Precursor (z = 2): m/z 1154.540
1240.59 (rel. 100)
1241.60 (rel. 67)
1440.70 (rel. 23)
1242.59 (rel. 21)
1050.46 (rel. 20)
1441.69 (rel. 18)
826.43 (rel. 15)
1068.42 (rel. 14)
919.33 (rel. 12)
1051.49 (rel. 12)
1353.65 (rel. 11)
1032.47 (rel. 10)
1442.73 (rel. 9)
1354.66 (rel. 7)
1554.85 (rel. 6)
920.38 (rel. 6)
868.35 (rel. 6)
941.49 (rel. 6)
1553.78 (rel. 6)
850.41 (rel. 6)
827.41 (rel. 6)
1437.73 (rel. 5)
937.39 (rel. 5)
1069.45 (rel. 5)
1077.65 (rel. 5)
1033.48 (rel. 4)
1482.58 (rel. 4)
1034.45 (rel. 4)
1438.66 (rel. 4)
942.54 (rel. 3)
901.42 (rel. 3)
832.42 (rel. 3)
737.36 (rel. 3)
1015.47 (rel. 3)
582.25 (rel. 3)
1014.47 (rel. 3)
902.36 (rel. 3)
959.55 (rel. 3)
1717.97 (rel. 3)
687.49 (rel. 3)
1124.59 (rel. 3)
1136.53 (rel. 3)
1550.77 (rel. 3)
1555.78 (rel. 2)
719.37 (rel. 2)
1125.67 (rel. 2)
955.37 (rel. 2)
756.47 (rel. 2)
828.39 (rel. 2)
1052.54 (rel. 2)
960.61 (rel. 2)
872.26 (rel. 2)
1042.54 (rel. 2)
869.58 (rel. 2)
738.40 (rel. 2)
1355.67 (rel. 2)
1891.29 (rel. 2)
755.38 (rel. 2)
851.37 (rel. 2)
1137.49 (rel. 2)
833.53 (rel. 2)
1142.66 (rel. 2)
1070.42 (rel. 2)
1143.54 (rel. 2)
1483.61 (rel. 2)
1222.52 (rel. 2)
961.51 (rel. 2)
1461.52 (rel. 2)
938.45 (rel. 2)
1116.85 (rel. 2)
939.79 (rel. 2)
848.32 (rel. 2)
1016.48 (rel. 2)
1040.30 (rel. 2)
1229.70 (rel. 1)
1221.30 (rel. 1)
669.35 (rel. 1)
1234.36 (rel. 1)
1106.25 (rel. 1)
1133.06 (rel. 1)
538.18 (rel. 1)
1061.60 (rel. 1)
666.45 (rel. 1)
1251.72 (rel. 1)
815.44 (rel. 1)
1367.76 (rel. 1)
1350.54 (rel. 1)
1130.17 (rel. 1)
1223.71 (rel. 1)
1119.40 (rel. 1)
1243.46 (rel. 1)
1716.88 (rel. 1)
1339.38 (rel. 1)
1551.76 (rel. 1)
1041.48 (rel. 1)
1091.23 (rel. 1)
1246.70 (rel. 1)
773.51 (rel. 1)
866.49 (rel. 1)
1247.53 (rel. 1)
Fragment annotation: 582.25 y4, 826.43 y6 +PF, 941.49 y7 +D, 1042.54 y8 +T, 1240.59 y10 +PT, 1353.65 y11 +L, 1440.70 y12 +S, 1553.78 y13 +I, 868.35 b9, 955.37 b10 +S, 1068.42 b11 +L, 1482.58 b15, 737.36 b8-H2O, 850.41 b9-H2O, 937.39 b10-H2O, 1050.46 b11-H2O, 827.41 y6 13C, 851.37 b9-H2O 13C, 938.45 b10-H2O 13C, 942.54 y7 13C, 1051.49 b11-H2O 13C, 1069.45 b11 13C, 1241.60 y10 13C, 1354.66 y11 13C, 1441.69 y12 13C, 1483.61 b15 13C, 1554.85 y13 13C
Interpretation: SDGSASSYISLPTTDPFYLMR
Assignment confidence: 0.99
Modifications: none
Elemental formula: C102H154N24O35S
Share of listed intensity explained: 65%
Cleavages seen: 8 of 20
Neutral mass: 2307.065 Da

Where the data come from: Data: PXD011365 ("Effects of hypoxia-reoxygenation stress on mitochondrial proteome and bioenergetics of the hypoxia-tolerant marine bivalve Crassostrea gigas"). Origin (species): Magallana gigas. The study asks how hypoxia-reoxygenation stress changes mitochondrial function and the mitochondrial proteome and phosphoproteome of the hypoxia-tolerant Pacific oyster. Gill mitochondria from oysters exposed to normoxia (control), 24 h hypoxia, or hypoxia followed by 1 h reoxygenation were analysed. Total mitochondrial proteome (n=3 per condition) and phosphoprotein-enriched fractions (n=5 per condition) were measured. Sample details: material: gill mitochondria; extract: phosphoprotein-enriched mitochondrial proteins. The sample was digested using trypsin. Expect fragment mass errors of up to 0.5 m/z.